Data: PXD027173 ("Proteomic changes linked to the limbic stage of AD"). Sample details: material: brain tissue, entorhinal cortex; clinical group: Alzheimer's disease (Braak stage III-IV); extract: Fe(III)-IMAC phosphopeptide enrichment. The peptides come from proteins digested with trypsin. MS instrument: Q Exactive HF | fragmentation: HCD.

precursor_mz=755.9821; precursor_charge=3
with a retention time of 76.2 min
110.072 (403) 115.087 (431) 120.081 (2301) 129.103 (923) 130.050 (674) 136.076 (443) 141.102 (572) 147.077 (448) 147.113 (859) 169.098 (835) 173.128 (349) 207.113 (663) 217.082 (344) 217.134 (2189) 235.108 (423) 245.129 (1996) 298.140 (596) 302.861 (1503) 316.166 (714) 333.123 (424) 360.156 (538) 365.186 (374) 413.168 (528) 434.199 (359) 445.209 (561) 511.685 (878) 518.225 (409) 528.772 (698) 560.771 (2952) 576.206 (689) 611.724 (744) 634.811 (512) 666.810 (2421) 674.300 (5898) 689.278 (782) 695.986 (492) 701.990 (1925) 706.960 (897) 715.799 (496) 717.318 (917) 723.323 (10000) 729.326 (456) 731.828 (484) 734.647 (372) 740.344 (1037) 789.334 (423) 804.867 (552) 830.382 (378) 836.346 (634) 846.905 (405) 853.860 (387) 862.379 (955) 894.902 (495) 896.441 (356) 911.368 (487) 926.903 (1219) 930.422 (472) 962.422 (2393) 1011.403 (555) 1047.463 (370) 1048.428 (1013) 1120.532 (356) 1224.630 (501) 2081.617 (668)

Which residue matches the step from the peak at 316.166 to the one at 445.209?
The spacing comes out at 129.043. That corresponds to glutamate (E), residue mass 129.043.

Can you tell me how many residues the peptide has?
Number of residues: 19.

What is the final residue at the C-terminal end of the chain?
K, lysine.

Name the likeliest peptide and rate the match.
FPAEDEFPDLS(ph)AHNNHM(ox)AK (0.99)

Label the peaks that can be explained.
110.07 [immonium H], 120.08 [immonium F], 129.10 [y1-18], 141.10 [internal PA-28], 147.11 [y1], 169.10 [internal PA], 217.13 [a2], 245.13 [b2], 298.14 [internal PAE], 316.17 [b3], 360.16 [internal FPD], 365.19 [y3], 413.17 [internal PAED], 434.20 [y7(2+)], 445.21 [b4], 560.77 [y10-98(2+)], 666.81 [y12-98(2+)], 689.28 [b6], 706.96 [y18(3+)], 715.80 [y12(2+)], 723.32 [parent-98(3+)], 734.65 [parent-64(3+)], 740.34 [y13-98(2+)], 789.33 [y13(2+)], 804.87 [y14-98(2+)], 836.35 [b7], 853.86 [y14(2+)], 862.38 [y15-98(2+)], 911.37 [y15(2+)], 926.90 [y16-98(2+)], 962.42 [y17-98(2+)], 1011.40 [y17(2+)], 1048.43 [b9], 1120.53 [y10-98]